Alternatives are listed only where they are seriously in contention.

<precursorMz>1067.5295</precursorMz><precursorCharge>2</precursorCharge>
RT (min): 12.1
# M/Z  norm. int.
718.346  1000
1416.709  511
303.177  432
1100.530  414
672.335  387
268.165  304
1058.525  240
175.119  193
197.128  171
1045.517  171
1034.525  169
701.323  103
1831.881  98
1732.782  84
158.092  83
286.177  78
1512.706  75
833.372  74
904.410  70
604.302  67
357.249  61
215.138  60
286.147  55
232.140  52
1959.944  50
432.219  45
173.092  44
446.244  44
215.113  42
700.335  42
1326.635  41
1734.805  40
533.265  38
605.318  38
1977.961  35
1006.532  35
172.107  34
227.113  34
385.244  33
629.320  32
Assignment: ITAVGYGESRPVADNATEAGR (confidence 0.99)
Elemental formula: C89H144N28O33; Monoisotopic mass: 2133.0451 Da; Mass error: -0.3 ppm; Explained intensity: 92%; Bonds covered: 14 of 20; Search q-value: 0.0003; Measured neutral mass: 2133.044 Da
Fragment matches: 158.092 is y1-NH3; 173.092 is TA internal; 175.119 is y1; 197.128 is b2-H2O; 215.113 is y2-NH3; 215.138 is b2; 232.140 is y2; 268.165 is b3-H2O; 286.147 is y3-NH3; 286.177 is b3; 303.177 is y3; 357.249 is a4; 385.244 is b4; 432.219 is y4; 533.265 is y5; 604.302 is y6; 672.335 is y13 2+; 700.335 is y7-H2O; 701.323 is y7-NH3; 718.346 is y7; 833.372 is y8; 904.410 is y9; 1006.532 is a10; 1034.525 is b10; 1058.525 is precursor-H2O 2+; 1100.530 is y11; 1326.635 is y13-NH3; 1416.709 is b14; 1512.706 is y15-NH3; 1732.782 is y17-NH3; 1831.881 is b18; 1959.944 is b20

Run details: Cleaved with trypsin. Instrument: Q Exactive (fragmentation by HCD).